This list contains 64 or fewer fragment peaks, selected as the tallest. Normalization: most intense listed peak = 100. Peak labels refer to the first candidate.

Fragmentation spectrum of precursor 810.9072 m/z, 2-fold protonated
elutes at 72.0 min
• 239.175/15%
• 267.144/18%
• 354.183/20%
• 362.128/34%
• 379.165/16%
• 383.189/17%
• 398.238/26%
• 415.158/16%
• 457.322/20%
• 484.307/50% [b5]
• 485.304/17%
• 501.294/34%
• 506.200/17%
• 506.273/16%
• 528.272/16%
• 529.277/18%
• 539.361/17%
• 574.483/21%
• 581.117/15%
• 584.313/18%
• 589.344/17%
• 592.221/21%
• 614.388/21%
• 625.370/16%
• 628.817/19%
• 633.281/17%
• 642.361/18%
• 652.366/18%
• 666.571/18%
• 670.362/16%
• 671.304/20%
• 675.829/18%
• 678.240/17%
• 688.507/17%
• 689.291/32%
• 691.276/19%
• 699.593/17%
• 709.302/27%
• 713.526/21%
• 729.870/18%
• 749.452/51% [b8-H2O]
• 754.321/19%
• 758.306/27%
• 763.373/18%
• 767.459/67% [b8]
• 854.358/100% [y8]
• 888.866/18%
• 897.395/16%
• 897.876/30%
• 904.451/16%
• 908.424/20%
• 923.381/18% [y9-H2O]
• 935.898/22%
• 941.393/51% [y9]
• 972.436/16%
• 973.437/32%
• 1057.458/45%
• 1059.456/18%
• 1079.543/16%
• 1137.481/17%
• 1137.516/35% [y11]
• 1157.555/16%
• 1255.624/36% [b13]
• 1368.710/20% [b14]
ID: AVLLSPVSPSSGC[Carbamidomethyl]LSF - likely, 80%; alternatively none of these - unlikely, 20%

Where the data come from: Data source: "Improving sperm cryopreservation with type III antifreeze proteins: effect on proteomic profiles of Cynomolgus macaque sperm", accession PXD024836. Recorded for this sample: organism: Macaca fascicularis; material: sperm. Digestion: trypsin. The mass spectrometer was timsTOF Pro.